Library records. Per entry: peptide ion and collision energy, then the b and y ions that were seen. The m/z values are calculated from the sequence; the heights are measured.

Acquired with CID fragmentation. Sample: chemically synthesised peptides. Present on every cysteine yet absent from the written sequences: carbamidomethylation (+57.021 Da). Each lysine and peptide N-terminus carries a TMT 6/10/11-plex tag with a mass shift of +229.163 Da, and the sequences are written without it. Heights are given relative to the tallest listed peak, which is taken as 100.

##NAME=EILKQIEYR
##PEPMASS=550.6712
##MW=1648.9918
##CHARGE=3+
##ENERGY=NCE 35
mz | INTENSITY | Ion
:-: | :-: | :-:
175.119 | 3 | y1
338.182 | 60 | y2
359.213 | 5 | b1
472.297 | 14 | b2
533.316 | 2 | y6++
535.852 | 25 | b5++
580.309 | 1 | y4
585.381 | 2 | b3
589.858 | 2 | y7++
592.394 | 19 | b6++
646.400 | 5 | y8++
656.916 | 100 | b7++
708.367 | 2 | y5
738.447 | 10 | b8++

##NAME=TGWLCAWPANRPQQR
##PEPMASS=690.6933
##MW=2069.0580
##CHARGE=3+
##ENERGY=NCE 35
mz | INTENSITY | Ion
:-: | :-: | :-:
303.178 | 6 | y2
331.218 | 11 | b1
342.699 | 4 | y5++
388.239 | 9 | b2
399.720 | 4 | y6++
483.765 | 21 | y8++
528.289 | 62 | y4
574.319 | 60 | b3
576.805 | 13 | y9++
612.323 | 15 | y10++
684.390 | 21 | y5
748.881 | 28 | y12++
771.896 | 51 | b11++
798.433 | 4 | y6
820.422 | 4 | b12++
841.920 | 9 | y13++
847.433 | 45 | b5
869.470 | 4 | y7
870.431 | 87 | y14++
884.451 | 21 | b13++
918.471 | 100 | b6
948.480 | 51 | b14++
966.523 | 15 | y8
1104.550 | 36 | b7
1152.602 | 2 | y9
1223.639 | 4 | y10

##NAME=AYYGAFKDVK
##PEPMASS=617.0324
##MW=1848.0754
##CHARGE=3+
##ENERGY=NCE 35
mz | INTENSITY | Ion
:-: | :-: | :-:
301.207 | 8 | b1
376.276 | 9 | y1
464.271 | 8 | b2
474.318 | 7 | y4++
475.344 | 53 | y2
547.852 | 8 | y5++
583.371 | 5 | y6++
590.371 | 7 | y3
627.334 | 5 | b3
630.363 | 9 | b7++
684.355 | 3 | b4
687.877 | 100 | b8++
693.413 | 19 | y8++
737.411 | 12 | b9++
755.393 | 4 | b5
774.945 | 31 | y9++
902.461 | 3 | b6
947.629 | 1 | y4
1374.746 | 1 | b8

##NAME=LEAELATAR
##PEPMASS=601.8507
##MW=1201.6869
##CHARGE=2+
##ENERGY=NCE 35
mz | INTENSITY | Ion
:-: | :-: | :-:
175.119 | 10 | y1
246.156 | 2 | y2
330.687 | 11 | y6++
343.254 | 25 | b1
347.204 | 7 | y3
418.241 | 5 | y4
472.297 | 55 | b2
531.325 | 83 | y5
543.334 | 14 | b3
660.367 | 11 | y6
672.377 | 100 | b4
731.405 | 56 | y7
785.461 | 45 | b5
856.498 | 47 | b6
860.447 | 60 | y8
957.545 | 25 | b7
1028.583 | 16 | b8

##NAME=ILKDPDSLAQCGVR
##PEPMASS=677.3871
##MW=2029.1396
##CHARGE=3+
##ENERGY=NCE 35
mz | INTENSITY | Ion
:-: | :-: | :-:
343.254 | 2 | b1
407.302 | 2 | b3++
464.815 | 100 | b4++
570.855 | 28 | b6++
614.371 | 1 | b7++
619.298 | 1 | y5
670.913 | 4 | b8++
690.335 | 1 | y6
706.432 | 2 | b9++
770.461 | 3 | b10++
787.912 | 1 | y12++
844.454 | 5 | y13++
878.987 | 3 | b12++
890.451 | 13 | y8
928.623 | 4 | b4
1102.531 | 36 | y10

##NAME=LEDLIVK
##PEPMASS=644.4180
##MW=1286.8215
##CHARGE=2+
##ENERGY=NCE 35
mz | INTENSITY | Ion
:-: | :-: | :-:
343.254 | 35 | b1
376.276 | 64 | y1
472.297 | 23 | b2
473.295 | 4 | y6++
475.344 | 100 | y2
587.324 | 47 | b3
588.428 | 13 | y3
700.408 | 9 | b4
701.512 | 38 | y4
813.492 | 99 | b5
816.539 | 20 | y5
912.560 | 38 | b6
945.582 | 52 | y6

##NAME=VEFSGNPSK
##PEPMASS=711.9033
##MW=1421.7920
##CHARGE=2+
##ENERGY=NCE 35
mz | INTENSITY | Ion
:-: | :-: | :-:
329.239 | 29 | b1
376.276 | 24 | y1
458.281 | 63 | b2
463.308 | 6 | y2
560.361 | 100 | y3
605.350 | 32 | b3
674.403 | 15 | y4
692.382 | 29 | b4
731.425 | 33 | y5
749.403 | 12 | b5
818.457 | 42 | y6
863.446 | 88 | b6
960.499 | 3 | b7
965.525 | 55 | y7
1047.531 | 14 | b8
1094.568 | 57 | y8